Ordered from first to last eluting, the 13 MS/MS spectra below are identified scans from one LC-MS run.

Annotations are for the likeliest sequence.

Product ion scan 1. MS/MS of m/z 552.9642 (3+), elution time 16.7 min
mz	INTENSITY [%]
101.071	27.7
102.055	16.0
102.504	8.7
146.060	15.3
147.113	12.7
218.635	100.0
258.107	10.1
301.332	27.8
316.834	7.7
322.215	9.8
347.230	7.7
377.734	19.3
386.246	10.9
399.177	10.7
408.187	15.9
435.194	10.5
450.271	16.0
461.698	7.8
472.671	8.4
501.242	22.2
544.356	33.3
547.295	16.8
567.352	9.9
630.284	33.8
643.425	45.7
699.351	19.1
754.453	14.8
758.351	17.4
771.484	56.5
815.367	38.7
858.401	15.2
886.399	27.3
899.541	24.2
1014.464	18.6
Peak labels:
147.113,y(1) +K
544.356,y(4) +QRL
643.425,y(5) +V
322.215,y(5)++
771.484,y(6) +Q
386.246,y(6)++
899.541,y(8) +GA
450.271,y(8)++
501.242,b(4)
630.284,b(5) +E
758.351,b(6) +Q
815.367,b(7) +G
408.187,b(7)++
886.399,b(8) +A
1014.464,b(9) +Q
699.351,b(12)++ +VQR
754.453,y(6)-NH3
377.734,y(6)-NH3++
399.177,b(7)-H2O++
435.194,b(8)-NH3++
858.401,a(8)
547.295,p-NH3+++
258.107,QE internal
101.071,Q immonium
102.055,E immonium
Peptide call: SRQEEQGAQVQRLK, confident, 99%

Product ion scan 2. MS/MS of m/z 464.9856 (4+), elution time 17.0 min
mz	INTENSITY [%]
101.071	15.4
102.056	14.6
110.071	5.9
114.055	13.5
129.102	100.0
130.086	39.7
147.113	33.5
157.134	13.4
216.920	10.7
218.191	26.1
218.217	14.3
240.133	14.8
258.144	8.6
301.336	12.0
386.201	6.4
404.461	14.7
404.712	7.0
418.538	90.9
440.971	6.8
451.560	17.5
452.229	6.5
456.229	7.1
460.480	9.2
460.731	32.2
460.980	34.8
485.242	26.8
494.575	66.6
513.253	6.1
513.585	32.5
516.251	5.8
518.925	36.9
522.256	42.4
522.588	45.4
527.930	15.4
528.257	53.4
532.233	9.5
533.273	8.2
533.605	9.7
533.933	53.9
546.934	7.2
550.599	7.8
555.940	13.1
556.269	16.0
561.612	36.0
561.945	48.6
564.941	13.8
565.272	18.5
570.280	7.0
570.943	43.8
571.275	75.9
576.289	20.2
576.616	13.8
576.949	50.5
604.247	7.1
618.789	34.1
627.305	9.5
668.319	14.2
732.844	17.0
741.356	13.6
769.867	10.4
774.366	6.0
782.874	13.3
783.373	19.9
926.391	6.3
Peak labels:
147.113,y(1) +K
404.461,y(14)++++
114.055,b(1) +[+42.0106]-A
627.305,b(11)++
418.538,b(11)+++
451.560,b(12)+++ +V
741.356,b(13)++ +E
494.575,b(13)+++
528.257,b(14)+++ +T
570.943,b(15)+++ +Q
129.102,y(1)-H2O
130.086,y(1)-NH3
258.144,y(2)-NH3
618.789,b(11)-NH3++
668.319,b(12)-NH3++
732.844,b(13)-NH3++
782.874,b(14)-H2O++
783.373,b(14)-NH3++
460.480,p-H2O++++
460.731,p-NH3++++
101.071,Q immonium
102.056,E immonium
404.712,y(14)++++ 13C
460.980,p-NH3++++ 13C
571.275,b(15)+++ 13C
Peptide call: [+42.0106]-AEGRGSRERPDVETQK, probable, 90%

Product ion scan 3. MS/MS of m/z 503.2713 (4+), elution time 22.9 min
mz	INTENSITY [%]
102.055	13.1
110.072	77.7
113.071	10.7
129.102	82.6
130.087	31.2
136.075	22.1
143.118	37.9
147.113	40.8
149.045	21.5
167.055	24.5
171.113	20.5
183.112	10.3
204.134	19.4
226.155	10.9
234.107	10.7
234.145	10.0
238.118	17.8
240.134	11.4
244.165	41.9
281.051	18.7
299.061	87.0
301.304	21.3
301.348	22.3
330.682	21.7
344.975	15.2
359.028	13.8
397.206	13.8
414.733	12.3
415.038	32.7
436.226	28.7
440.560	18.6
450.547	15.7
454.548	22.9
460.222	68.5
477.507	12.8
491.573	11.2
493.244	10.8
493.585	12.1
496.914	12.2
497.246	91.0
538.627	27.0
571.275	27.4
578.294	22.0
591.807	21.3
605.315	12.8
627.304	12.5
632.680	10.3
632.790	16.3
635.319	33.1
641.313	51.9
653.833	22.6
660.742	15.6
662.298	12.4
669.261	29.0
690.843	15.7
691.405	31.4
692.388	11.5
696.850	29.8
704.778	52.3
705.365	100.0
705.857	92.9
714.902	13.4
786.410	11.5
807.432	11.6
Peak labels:
147.113,y(1) +K
234.145,y(2) +S
397.206,y(3) +Y
591.807,y(11)++
440.560,y(12)+++ +H
632.680,y(17)+++
691.405,b(6)
414.733,b(7)++ +H
807.432,b(15)++
538.627,b(15)+++
129.102,y(1)-H2O
130.087,y(1)-NH3
110.072,H immonium
136.075,Y immonium
Peptide call: NAIRVHHALATRASDYSK, probable, 90%

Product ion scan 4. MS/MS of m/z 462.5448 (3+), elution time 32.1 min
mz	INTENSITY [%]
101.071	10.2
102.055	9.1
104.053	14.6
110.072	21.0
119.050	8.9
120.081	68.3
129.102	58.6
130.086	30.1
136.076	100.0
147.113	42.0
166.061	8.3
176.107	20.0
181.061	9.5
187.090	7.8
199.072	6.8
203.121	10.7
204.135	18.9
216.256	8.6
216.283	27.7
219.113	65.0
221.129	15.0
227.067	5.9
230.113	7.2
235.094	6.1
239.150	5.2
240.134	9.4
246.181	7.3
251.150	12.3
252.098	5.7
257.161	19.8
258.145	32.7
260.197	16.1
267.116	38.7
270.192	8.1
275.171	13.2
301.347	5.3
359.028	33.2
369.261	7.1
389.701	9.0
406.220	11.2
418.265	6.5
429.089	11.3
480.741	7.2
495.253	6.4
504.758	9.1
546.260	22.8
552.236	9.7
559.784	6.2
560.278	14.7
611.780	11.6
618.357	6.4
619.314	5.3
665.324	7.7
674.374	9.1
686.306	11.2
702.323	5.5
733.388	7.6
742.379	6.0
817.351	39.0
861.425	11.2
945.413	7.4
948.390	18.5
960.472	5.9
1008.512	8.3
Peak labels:
147.113,y(1) +K
275.171,y(2) +Q
960.472,y(8)
480.741,y(8)++
546.260,y(9)++ +M
611.780,y(10)++ +M
129.102,y(1)-H2O
130.086,y(1)-NH3
257.161,y(2)-H2O
258.145,y(2)-NH3
187.090,y(3)-NH3++
267.116,a(2)
101.071,Q immonium
102.055,E immonium
104.053,M immonium
136.076,Y immonium
Peptide call: YMMVDRAEDQK, confident, 99%

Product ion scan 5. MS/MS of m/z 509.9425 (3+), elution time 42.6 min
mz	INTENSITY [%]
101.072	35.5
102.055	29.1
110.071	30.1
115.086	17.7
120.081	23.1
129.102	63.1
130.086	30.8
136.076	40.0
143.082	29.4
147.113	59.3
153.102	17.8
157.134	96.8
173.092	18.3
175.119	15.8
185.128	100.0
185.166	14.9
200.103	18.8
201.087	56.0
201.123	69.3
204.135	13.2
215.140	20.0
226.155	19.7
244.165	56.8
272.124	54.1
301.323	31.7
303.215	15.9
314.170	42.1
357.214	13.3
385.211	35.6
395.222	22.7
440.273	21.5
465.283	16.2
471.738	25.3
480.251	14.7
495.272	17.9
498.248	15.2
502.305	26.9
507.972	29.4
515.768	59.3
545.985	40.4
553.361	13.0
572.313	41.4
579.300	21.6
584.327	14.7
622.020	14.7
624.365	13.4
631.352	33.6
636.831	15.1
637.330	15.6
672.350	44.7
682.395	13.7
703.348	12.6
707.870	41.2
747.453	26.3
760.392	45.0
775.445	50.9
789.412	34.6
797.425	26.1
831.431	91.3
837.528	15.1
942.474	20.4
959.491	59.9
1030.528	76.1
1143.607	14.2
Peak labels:
147.113,y(1) +K
303.215,y(2) +R
502.305,y(4) +QA
631.352,y(5) +E
760.392,y(6) +E
831.431,y(7) +A
959.491,y(8) +Q
480.251,y(8)++
1030.528,y(9) +A
515.768,y(9)++
1143.607,y(10) +I
572.313,y(10)++
636.831,y(11)++ +E
672.350,y(12)++ +A
707.870,y(13)++ +A
185.128,b(2) +IA
385.211,b(4) +AE
129.102,y(1)-H2O
130.086,y(1)-NH3
942.474,y(8)-NH3
471.738,y(8)-NH3++
157.134,a(2)
357.214,a(4)
115.086,AA-CO internal
143.082,AA internal
173.092,AE-CO internal
200.103,AQ internal
201.087,AE internal
272.124,AAE internal
314.170,AEI internal
101.072,Q immonium
102.055,E immonium
637.330,y(11)++ 13C
Peptide call: IAAEIAQAEEQARK, confident, 99%

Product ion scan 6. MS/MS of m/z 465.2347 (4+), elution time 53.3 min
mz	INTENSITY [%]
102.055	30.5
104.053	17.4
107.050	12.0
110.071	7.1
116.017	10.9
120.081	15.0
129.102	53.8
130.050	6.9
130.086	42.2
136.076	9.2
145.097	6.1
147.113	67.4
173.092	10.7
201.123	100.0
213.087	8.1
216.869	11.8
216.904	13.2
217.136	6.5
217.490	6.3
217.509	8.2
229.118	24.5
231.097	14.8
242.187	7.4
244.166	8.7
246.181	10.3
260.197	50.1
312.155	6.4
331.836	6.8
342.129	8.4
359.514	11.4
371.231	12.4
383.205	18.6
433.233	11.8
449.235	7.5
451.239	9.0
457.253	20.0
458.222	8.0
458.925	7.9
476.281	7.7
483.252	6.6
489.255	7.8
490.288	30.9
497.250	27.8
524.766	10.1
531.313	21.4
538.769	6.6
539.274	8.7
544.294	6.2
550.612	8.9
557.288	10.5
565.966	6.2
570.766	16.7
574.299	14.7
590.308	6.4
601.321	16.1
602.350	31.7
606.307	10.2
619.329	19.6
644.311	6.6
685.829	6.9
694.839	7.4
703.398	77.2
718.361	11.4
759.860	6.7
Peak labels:
147.113,y(1) +K
260.197,y(2) +L
490.288,y(4) +TE
619.329,y(5) +E
497.250,b(7)++
331.836,b(7)+++
570.766,b(8)++ +M[+15.9949]
129.102,y(1)-H2O
130.086,y(1)-NH3
242.187,y(2)-H2O
371.231,y(3)-H2O
601.321,y(5)-H2O
449.235,p-CH4SO++++
102.055,E immonium
104.053,M immonium
136.076,Y immonium
Peptide call: M[+15.9949]IREYRQM[+15.9949]VETELK, probable, 90%

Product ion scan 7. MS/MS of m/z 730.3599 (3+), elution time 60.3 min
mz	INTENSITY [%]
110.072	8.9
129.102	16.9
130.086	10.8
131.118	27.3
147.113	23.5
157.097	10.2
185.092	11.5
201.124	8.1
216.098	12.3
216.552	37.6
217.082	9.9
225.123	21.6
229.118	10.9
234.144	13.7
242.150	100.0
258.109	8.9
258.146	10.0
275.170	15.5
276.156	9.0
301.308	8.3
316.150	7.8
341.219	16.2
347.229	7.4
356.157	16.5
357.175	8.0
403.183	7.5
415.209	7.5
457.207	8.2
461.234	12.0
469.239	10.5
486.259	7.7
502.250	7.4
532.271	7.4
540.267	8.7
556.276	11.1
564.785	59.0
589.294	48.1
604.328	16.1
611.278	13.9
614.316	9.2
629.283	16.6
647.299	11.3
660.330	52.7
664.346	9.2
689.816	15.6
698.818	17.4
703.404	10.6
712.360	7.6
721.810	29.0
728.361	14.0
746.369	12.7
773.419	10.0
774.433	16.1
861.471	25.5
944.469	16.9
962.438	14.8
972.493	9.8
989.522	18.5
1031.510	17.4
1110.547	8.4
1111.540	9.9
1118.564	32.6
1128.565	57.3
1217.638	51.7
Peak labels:
147.113,y(1) +K
275.170,y(3) +AG
461.234,y(5) +GE
532.271,y(6) +A
589.294,y(7) +G
660.330,y(8) +A
773.419,y(9) +L
1031.510,y(12) +SGN
1128.565,y(13) +P
564.785,y(13)++
614.316,y(14)++ +V
216.098,b(3) +SGA
647.299,b(8)
746.369,b(9) +V
962.438,b(11) +TD
129.102,y(1)-H2O
130.086,y(1)-NH3
258.146,y(3)-NH3
1110.547,y(13)-H2O
1111.540,y(13)-NH3
556.276,y(13)-NH3++
457.207,b(6)-H2O
629.283,b(8)-H2O
728.361,b(9)-H2O
157.097,PS-CO internal
185.092,PS internal
201.124,VT internal
217.082,TD internal
258.109,AGE internal
316.150,VTD internal
356.157,PSGN internal
469.239,PSGNL internal
Peptide call: SGASTATAVTDVPSGNLAGAGEAGK, confident, 99%
Another precursor seems to contribute: LQVEQSAVQELSK (2+), giving y(2) 234.144, b(2) 242.150, b(3) 341.219, y(3) 347.229, y(5) 604.328, y(7) 774.433, y(8) 861.471, y(9) 989.522, y(10) 1118.564, y(11) 1217.638

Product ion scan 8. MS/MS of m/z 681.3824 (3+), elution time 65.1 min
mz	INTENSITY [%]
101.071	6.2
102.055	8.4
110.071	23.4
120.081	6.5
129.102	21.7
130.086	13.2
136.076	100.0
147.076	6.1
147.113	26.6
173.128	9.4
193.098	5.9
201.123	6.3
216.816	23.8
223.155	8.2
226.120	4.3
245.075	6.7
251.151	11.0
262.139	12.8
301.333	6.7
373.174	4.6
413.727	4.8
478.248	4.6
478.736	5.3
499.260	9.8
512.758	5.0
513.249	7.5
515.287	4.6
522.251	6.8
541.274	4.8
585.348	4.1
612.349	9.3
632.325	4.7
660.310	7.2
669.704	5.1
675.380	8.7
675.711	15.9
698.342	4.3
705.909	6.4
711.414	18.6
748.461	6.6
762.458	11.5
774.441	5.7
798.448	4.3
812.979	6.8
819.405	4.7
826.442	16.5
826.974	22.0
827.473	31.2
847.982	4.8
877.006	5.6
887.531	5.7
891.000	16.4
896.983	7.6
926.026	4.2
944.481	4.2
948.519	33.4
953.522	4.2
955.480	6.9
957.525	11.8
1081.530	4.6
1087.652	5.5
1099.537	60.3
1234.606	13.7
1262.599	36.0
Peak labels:
147.113,y(1) +K
262.139,y(2) +D
632.325,y(5) +IEQ
515.287,y(8)++ +RQI
585.348,b(11)++
705.909,b(13)++ +QI
762.458,b(14)++ +I
826.974,b(15)++ +E
891.000,b(16)++ +Q
948.519,b(17)++ +D
129.102,y(1)-H2O
130.086,y(1)-NH3
373.174,y(3)-NH3
798.448,y(13)-NH3++
847.982,y(14)-NH3++
926.026,y(16)-NH3++
147.076,a(2)
675.380,p-H2O+++
675.711,p-NH3+++
101.071,Q immonium
102.055,E immonium
827.473,b(15)++ 13C
Peptide call: SSGVVRLNTVRQIIEQDK, probable, 90%

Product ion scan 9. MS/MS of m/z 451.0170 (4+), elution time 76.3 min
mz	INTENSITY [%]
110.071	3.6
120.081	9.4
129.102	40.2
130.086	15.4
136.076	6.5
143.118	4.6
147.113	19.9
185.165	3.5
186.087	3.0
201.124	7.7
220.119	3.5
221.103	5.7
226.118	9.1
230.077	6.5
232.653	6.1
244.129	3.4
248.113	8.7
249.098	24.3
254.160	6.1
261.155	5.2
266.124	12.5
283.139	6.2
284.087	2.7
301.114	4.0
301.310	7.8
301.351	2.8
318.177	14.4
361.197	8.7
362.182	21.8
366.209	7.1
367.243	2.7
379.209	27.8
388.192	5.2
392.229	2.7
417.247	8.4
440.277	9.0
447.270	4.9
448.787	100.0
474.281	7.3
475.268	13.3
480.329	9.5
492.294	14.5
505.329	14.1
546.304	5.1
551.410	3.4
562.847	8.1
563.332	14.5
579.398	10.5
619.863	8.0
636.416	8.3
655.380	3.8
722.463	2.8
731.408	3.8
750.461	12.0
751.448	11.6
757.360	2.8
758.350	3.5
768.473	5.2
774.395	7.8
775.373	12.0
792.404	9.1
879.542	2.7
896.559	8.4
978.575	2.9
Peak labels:
147.113,y(1) +K
261.155,y(2) +N
318.177,y(3) +G
417.247,y(4) +V
896.559,y(8)
448.787,y(8)++
505.329,y(9)++ +I
562.847,y(10)++ +D
619.863,y(11)++ +N
655.380,y(12)++ +A
768.473,y(14)++ +LL
266.124,b(2) +QH
379.209,b(3) +L
492.294,b(4) +L
563.332,b(5) +A
792.404,b(7) +ND
129.102,y(1)-H2O
130.086,y(1)-NH3
244.129,y(2)-NH3
879.542,y(8)-NH3
440.277,y(8)-NH3++
248.113,b(2)-H2O
249.098,b(2)-NH3
361.197,b(3)-H2O
362.182,b(3)-NH3
474.281,b(4)-H2O
475.268,b(4)-NH3
546.304,b(5)-NH3
774.395,b(7)-H2O
775.373,b(7)-NH3
388.192,b(7)-NH3++
186.087,AN internal
230.077,ND internal
254.160,PR internal
301.114,AND internal
367.243,IPR internal
480.329,IPRI internal
579.398,PRILV internal
636.416,PRILVG internal
110.071,H immonium
Peptide call: QHLLANDIPRILVGNK, confident, 99%

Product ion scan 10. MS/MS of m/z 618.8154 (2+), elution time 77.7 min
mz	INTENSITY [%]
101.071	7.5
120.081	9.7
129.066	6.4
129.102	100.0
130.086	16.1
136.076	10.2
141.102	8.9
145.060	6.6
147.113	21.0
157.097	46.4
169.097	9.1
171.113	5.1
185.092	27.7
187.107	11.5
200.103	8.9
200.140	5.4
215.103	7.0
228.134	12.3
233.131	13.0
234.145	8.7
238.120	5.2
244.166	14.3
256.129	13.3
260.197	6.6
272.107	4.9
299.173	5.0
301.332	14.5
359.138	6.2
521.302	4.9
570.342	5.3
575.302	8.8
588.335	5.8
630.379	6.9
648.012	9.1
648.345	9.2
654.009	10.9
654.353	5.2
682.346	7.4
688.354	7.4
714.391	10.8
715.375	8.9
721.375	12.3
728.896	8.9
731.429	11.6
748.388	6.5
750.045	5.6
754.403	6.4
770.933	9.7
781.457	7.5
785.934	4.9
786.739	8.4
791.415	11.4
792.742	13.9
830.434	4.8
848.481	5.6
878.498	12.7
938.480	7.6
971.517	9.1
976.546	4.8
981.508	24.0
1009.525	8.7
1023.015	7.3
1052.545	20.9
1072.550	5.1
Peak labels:
147.113,y(1) +K
260.197,y(2) +L
630.379,y(5) +LQE
731.429,y(6) +T
878.498,y(7) +F
981.508,y(8) +C
1052.545,y(9) +A
575.302,y(10)++ +P
185.092,b(2) +SP
256.129,b(3) +A
359.138,b(4) +C
129.102,y(1)-H2O
130.086,y(1)-NH3
238.120,b(3)-H2O
157.097,a(2)
228.134,a(3)
272.107,PAC internal
101.071,Q immonium
120.081,F immonium
Peptide call: SPACFTLQELK, confident, 99%

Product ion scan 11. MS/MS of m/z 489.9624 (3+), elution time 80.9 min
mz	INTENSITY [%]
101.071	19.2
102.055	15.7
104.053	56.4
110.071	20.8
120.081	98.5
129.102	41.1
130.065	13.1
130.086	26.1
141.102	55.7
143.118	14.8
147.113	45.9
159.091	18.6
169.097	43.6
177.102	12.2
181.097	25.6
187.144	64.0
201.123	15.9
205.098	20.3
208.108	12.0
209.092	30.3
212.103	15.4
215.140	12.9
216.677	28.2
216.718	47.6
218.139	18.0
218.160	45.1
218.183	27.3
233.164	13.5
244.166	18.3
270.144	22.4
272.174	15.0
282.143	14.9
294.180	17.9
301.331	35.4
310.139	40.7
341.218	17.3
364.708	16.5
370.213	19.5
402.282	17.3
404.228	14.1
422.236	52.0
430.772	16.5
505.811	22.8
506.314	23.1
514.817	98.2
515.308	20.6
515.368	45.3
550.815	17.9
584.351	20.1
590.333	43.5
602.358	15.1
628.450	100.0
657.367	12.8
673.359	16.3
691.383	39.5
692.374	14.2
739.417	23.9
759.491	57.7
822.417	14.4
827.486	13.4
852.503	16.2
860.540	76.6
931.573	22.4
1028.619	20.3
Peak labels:
147.113,y(1) +K
402.282,y(3) +RV
515.368,y(4) +I
628.450,y(5) +L
759.491,y(6) +M
860.540,y(7) +T
430.772,y(7)++
931.573,y(8) +A
1028.619,y(9) +P
514.817,y(9)++
129.102,y(1)-H2O
130.086,y(1)-NH3
505.811,y(9)-H2O++
208.108,b(2)-H2O
209.092,b(2)-NH3
310.139,b(3)-NH3
422.236,b(4)-H2O
590.333,b(6)-H2O
691.383,b(7)-H2O
822.417,b(8)-H2O
101.071,a(1)
141.102,PA-CO internal
169.097,PA internal
187.144,TL-CO internal
215.140,TL internal
270.144,PAT internal
104.053,M immonium
506.314,y(9)-H2O++ 13C
Peptide call: QPTLPATMLIRVK, confident, 99%

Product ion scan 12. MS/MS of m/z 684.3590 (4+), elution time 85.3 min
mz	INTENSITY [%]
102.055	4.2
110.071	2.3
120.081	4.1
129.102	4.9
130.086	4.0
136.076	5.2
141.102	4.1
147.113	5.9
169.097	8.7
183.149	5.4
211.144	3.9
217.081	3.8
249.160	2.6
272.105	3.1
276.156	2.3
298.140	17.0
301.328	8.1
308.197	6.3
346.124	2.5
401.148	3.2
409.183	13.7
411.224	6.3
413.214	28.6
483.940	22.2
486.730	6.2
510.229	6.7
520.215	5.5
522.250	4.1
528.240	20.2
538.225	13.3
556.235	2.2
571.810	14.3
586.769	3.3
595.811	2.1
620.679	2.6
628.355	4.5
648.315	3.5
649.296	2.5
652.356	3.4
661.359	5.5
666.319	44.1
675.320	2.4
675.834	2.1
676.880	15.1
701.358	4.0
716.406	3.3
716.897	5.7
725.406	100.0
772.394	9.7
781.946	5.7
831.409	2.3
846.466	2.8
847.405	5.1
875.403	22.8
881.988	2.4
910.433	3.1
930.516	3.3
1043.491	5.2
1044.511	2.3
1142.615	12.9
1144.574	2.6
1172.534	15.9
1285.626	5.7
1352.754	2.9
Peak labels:
147.113,y(1) +K
1142.615,y(10)
571.810,y(10)++
628.355,y(11)++ +L
1352.754,y(12) +P
676.880,y(12)++
725.406,y(13)++ +P
483.940,y(13)+++
781.946,y(14)++ +L
846.466,y(15)++ +E
881.988,y(16)++ +A
930.516,y(17)++ +P
620.679,y(17)+++
217.081,b(2) +ES
701.358,b(6)
772.394,b(7) +A
875.403,b(8) +C
486.730,b(9)++ +P
1043.491,b(10) +A
522.250,b(10)++
1172.534,b(11) +E
586.769,b(11)++
1285.626,b(12) +L
129.102,y(1)-H2O
130.086,y(1)-NH3
716.406,y(13)-H2O++
716.897,y(13)-NH3++
102.055,a(1)
847.405,a(8)
141.102,PA-CO internal
169.097,PA internal
183.149,LP-CO internal
211.144,LP internal
272.105,ACP internal
298.140,PAE internal
308.197,LPP internal
401.148,CPAE internal
411.224,PAEL internal
Peptide call: ESRQSLACPAELPPLPSGLERDQIK, confident, 99%

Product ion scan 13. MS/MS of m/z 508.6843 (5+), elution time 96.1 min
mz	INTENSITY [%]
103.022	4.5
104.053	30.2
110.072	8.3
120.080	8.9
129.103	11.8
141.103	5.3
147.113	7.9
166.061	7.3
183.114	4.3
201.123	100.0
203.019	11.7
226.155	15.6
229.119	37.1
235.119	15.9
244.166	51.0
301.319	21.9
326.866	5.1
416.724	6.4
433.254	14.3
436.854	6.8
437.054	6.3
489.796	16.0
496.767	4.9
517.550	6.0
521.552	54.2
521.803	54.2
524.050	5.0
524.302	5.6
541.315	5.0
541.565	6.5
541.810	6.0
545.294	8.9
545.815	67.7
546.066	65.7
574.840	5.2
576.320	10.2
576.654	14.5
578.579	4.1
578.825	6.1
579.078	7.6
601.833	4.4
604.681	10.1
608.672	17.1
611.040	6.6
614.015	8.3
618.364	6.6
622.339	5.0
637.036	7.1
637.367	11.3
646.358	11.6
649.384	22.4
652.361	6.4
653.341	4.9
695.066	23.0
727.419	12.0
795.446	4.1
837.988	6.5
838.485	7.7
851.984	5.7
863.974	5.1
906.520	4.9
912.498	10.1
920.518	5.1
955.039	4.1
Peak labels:
147.113,y(1) +K
244.166,y(2) +P
433.254,y(7)++
489.796,y(8)++ +L
326.866,y(8)+++
618.364,y(11)++ +SGL
611.040,y(17)+++
649.384,y(18)+++ +D
695.066,y(19)+++ +H
727.419,y(20)+++ +P
436.854,y(20)^5
229.119,b(2) +DL
129.103,y(1)-H2O
226.155,y(2)-H2O
201.123,a(2)
104.053,M immonium
110.072,H immonium
437.054,y(20)^5 13C
Peptide call: DLMPHDLARAALSGLLHRTNIPK, confident, 99%

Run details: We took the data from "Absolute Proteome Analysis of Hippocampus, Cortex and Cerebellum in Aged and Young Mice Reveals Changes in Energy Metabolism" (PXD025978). Material from Mus musculus was analysed. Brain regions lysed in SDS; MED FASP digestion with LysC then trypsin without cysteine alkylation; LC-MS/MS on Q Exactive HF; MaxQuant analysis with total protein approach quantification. Experimental condition: strain: C57BL/10J; extract: SDS lysate, MED FASP LysC and trypsin digest. Digestion: trypsin. Run on Q Exactive HF, fragmented with HCD.